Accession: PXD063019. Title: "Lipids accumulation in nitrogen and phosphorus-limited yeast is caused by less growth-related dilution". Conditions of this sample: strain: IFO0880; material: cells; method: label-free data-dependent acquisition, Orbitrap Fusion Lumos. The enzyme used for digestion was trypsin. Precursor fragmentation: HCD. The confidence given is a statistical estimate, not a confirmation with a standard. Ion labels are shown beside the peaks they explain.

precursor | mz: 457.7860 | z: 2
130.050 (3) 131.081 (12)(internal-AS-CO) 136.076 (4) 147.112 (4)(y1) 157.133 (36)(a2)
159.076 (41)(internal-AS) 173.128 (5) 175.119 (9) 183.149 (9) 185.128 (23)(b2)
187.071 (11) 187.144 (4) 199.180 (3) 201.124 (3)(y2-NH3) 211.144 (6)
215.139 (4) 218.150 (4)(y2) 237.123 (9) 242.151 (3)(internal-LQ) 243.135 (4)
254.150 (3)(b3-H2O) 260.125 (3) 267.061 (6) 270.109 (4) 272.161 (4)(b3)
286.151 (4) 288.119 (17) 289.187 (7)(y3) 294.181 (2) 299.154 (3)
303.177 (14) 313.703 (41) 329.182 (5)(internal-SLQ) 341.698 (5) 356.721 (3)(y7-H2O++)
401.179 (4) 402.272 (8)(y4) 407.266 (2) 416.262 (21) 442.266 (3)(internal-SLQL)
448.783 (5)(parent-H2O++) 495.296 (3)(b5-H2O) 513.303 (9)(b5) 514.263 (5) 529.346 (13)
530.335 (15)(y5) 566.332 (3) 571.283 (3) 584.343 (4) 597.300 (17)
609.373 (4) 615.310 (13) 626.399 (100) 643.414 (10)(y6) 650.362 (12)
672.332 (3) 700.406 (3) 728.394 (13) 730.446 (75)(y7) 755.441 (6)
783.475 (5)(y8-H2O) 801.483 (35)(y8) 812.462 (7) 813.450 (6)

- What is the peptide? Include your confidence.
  {"LASLQLAAK": "99%"}